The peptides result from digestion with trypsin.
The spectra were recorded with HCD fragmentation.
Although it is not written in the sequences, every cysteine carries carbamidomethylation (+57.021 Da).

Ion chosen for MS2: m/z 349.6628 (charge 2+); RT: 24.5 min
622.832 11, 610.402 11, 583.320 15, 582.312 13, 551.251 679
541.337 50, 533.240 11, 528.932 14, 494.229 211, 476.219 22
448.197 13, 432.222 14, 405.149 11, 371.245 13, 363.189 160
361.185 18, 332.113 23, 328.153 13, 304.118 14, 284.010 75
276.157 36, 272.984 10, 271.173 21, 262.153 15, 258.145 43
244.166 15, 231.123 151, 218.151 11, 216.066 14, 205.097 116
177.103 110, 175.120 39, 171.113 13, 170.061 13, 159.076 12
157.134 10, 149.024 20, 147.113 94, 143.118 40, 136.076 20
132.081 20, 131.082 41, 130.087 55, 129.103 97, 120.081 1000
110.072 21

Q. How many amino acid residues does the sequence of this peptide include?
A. Peptide length = 6 residues.

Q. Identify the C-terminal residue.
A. Lysine, symbol K.

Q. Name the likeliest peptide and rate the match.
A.
1. FGMSEK, 99%

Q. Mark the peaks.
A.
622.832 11 [unknown], 610.402 11 [unknown], 583.320 15 [unknown], 582.312 13 [unknown], 551.251 679 [y5]
541.337 50 [unknown], 533.240 11 [y5-H2O], 528.932 14 [unknown], 494.229 211 [y4], 476.219 22 [y4-H2O]
448.197 13 [unknown], 432.222 14 [unknown], 405.149 11 [unknown], 371.245 13 [unknown], 363.189 160 [y3]
361.185 18 [unknown], 332.113 23 [unknown], 328.153 13 [unknown], 304.118 14 [unknown], 284.010 75 [unknown]
276.157 36 [y2], 272.984 10 [unknown], 271.173 21 [unknown], 262.153 15 [unknown], 258.145 43 [y2-H2O]
244.166 15 [unknown], 231.123 151 [unknown], 218.151 11 [unknown], 216.066 14 [unknown], 205.097 116 [b2]
177.103 110 [a2], 175.120 39 [unknown], 171.113 13 [unknown], 170.061 13 [unknown], 159.076 12 [unknown]
157.134 10 [unknown], 149.024 20 [unknown], 147.113 94 [y1], 143.118 40 [unknown], 136.076 20 [unknown]
132.081 20 [unknown], 131.082 41 [unknown], 130.087 55 [y1-NH3], 129.103 97 [y1-H2O], 120.081 1000 [imm(F)]
110.072 21 [unknown]

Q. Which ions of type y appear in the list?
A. y1, y2, y3, y4 and y5.

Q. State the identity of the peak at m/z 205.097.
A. The ion at m/z 205.097 is b2, corresponding to the first 2 residues (FG), charge 1+.